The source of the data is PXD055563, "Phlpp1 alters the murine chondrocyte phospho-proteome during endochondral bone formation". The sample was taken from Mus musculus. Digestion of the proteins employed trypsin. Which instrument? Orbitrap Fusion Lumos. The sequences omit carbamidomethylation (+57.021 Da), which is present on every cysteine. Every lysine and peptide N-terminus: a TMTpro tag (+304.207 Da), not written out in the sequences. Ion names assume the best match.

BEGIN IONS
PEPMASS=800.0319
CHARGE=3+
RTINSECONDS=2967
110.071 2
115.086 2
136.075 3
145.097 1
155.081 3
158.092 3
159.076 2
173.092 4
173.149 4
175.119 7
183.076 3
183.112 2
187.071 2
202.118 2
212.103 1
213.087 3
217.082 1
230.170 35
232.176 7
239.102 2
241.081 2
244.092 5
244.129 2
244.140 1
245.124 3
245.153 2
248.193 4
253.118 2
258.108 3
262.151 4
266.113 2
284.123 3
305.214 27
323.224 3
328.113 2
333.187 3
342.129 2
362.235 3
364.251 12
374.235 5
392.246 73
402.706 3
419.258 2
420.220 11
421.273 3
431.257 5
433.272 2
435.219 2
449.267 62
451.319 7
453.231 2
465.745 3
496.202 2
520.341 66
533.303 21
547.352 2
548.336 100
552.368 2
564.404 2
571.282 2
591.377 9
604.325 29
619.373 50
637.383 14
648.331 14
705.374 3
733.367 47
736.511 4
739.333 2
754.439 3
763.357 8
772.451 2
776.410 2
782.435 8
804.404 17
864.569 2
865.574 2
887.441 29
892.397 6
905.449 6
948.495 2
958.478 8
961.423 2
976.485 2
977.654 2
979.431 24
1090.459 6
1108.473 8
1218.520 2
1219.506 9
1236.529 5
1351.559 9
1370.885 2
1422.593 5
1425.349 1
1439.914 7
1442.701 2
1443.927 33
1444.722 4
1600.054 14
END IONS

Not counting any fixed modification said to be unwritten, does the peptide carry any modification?
No.

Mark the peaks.
175.12 y1
262.15 y2
333.19 y3
420.22 y4
533.30 y5
648.33 y6
763.36 y7
892.40 y8
979.43 y9
1108.47 y10
1236.53 y11
1351.56 y12
1422.59 y13
392.25 b1
604.33 b3
733.37 b4
804.40 b5
905.45 b6
976.49 b7
158.09 y1-NH3
244.14 y2-H2O
245.12 y2-NH3
961.42 y9-H2O
1090.46 y10-H2O
1218.52 y11-H2O
1219.51 y11-NH3
887.44 b6-H2O
958.48 b7-H2O
364.25 a1
705.37 a4
776.41 a5
948.50 a7
244.13 int ATA
258.11 int AAD
342.13 int PDE
305.21 cleaved tag

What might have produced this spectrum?
SPDEATAADQESEDDLSASR (prob. 99%)

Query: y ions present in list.
y1, y2, y3, y4, y5, y6, y7, y8, y9, y10, y11, y12 and y13.

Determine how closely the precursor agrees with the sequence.
Taking 800.0320 as the calculated m/z, the error equals -0.1 ppm.